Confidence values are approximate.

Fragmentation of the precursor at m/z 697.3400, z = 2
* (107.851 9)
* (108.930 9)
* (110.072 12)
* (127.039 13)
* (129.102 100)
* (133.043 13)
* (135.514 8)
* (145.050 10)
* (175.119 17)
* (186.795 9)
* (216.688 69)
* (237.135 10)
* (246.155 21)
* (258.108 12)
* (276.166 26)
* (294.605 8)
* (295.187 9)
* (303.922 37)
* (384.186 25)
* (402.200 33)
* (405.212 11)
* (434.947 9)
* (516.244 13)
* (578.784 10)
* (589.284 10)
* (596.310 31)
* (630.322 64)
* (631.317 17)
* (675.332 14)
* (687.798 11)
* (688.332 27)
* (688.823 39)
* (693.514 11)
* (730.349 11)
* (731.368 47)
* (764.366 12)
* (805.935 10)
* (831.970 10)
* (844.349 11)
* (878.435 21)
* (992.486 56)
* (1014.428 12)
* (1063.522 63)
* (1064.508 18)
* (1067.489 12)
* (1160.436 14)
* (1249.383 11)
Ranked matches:
1. SDKANFTPQETR	near certain
Modified residues: none
Formula: C58H92N18O22
Precursor mass error: +1.5 ppm
Intensity explained: 48%
Cleavages seen: 9 of 11
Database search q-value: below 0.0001
From protein: Breast carcinoma-amplified sequence 1 homolog (Bcas1, Q80YN3)
Location: 369-380
Species: Mus musculus
Annotation:
* (107.851 9) "?"
* (108.930 9) "?"
* (110.072 12) "?"
* (127.039 13) "?"
* (129.102 100) "?"
* (133.043 13) "?"
* (135.514 8) "?"
* (145.050 10) "?"
* (175.119 17) "y1"
* (186.795 9) "?"
* (216.688 69) "?"
* (237.135 10) "?"
* (246.155 21) "?"
* (258.108 12) "QE internal"
* (276.166 26) "y2"
* (294.605 8) "?"
* (295.187 9) "?"
* (303.922 37) "?"
* (384.186 25) "b4-18"
* (402.200 33) "b4"
* (405.212 11) "y3"
* (434.947 9) "?"
* (516.244 13) "b5"
* (578.784 10) "?"
* (589.284 10) "?"
* (596.310 31) "y10^2+"
* (630.322 64) "y5"
* (631.317 17) "?"
* (675.332 14) "?"
* (687.798 11) "?"
* (688.332 27) "prec-18^2+"
* (688.823 39) "prec-17^2+"
* (693.514 11) "?"
* (730.349 11) "?"
* (731.368 47) "y6"
* (764.366 12) "b7"
* (805.935 10) "?"
* (831.970 10) "?"
* (844.349 11) "?"
* (878.435 21) "y7"
* (992.486 56) "y8"
* (1014.428 12) "?"
* (1063.522 63) "y9"
* (1064.508 18) "?"
* (1067.489 12) "?"
* (1160.436 14) "?"
* (1249.383 11) "?"

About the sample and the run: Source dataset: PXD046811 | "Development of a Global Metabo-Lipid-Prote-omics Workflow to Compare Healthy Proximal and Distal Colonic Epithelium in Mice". The sample originates from Mus musculus. Sample details: genotype: wild type; health: healthy. The peptides come from proteins digested with trypsin. The peptide ions were fragmented by HCD; the mass spectrometer was Q Exactive HF-X.